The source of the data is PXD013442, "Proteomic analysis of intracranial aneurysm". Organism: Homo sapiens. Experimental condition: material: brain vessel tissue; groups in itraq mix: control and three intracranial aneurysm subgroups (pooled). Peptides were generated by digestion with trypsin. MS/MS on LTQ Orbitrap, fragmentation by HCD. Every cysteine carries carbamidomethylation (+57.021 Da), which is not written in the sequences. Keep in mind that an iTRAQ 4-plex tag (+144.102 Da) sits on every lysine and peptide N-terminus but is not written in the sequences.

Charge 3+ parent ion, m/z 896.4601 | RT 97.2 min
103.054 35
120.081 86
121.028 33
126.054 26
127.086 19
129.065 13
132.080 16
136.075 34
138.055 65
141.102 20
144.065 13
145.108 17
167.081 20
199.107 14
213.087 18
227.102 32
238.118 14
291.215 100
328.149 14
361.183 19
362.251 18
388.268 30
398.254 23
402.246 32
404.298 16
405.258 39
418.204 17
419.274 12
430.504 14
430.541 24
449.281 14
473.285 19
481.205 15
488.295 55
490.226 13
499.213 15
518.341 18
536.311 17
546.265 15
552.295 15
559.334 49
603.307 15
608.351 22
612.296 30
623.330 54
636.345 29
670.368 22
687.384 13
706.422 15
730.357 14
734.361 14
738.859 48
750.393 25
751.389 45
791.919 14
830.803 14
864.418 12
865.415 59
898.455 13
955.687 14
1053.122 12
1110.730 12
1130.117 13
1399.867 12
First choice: AVTGYNDPETGNIISLFQAM(ox)NK
How sure: very likely
Not ruled out: none close
Chemical formula: C112[13C]6H187N29[15N]2O38S
Calculated mass: 2686.3516 Da
Precursor error: +2.6 ppm
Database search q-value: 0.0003
Precursor neutral mass: 2686.358 Da
Fragment ions:
| m/z | ion |
|---|---|
| 120.081 | imm F |
| 136.075 | imm Y |
| 145.108 | tag ion |
| 291.215 | y1 |
| 328.149 | int PET |
| 388.268 | a3 |
| 398.254 | b3-H2O |
| 405.258 | y2 |
| 473.285 | b4 |
| 488.295 | y3-CH4SO |
| 499.213 | int PETGN |
| 552.295 | y3 |
| 559.334 | y4-CH4SO |
| 608.351 | a5 |
| 612.296 | int PETGNI |
| 623.330 | y4 |
| 636.345 | b5 |
| 734.361 | y5-NH3 |
| 750.393 | b6 |
| 751.389 | y5 |
| 865.415 | b7 |
| 898.455 | y6 |